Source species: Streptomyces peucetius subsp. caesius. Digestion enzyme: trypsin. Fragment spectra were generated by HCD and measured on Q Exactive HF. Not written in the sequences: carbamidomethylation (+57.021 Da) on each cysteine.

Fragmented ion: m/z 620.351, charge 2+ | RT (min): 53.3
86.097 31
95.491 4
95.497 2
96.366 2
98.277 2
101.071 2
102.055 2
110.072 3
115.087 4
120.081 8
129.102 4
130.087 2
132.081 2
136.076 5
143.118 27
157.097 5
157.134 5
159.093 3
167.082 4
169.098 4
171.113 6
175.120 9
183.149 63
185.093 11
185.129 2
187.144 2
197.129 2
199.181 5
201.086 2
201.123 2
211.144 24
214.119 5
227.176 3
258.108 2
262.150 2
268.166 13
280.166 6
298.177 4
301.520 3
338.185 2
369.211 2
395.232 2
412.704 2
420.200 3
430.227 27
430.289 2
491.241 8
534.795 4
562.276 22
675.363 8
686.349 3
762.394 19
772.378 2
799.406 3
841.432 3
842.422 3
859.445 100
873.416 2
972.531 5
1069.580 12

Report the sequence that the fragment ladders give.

The precursor sits at m/z 620.351 with charge 2+, so the neutral mass is 1238.687 Da.

y series, C-terminal residue first, counted from water plus a proton (19.018):
y1 175.120: +156.102 = R
y3 420.200: +245.080 = a gap that fits M + N (order open)
y4 491.241: +71.041 = A
y5 562.276: +71.035 = A
y6 675.363: +113.087 = L/I
y7 762.394: +87.031 = S
y8 859.445: +97.051 = P
y9 972.531: +113.086 = L/I
y10 1069.580: +97.049 = P
MH+ minus the last y ion: 170.11 = a gap that fits A + V, or G + L/I (order open)

b ladder, starting at 1.007 for a proton, read from the N-terminus:
b2 171.113: +170.106 = a gap that fits A + V, or G + L/I (order open)
b3 268.166: +97.053 = P

Reading, N- to C-terminus: <gap 170.106>PLPSLAA<gap 245.080>R (unresolved stretches are given as masses). Any L could be I.

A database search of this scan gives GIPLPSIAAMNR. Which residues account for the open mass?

GI accounts for the 170.106 gap (calc. 170.106).
MN accounts for the 245.080 gap (calc. 245.083).
Its calculated mass is 1238.681 Da, and the precursor gives 1238.687.

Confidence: high
Peak identities: L/I immonium 86.097; a2 143.118; int. PS-CO 157.097; int. IA-CO 157.134; int. PS-H2O 167.082; b2 171.113; y1 175.120; int. IP-CO 183.149; int. PS 185.093; int. IA 185.129; int. SI 201.123; int. IP 211.144; b3 268.166; int. LPS-H2O 280.166; int. LPS 298.177; y6^2+ 338.185; int. PSIA 369.211; int. PLPS 395.232; y3 420.200; y8^2+ 430.227; y4 491.241; y5 562.276; y6 675.363; y7 762.394; y8-H2O 841.432; y8-NH3 842.422; y8 859.445; y9 972.531; y10 1069.580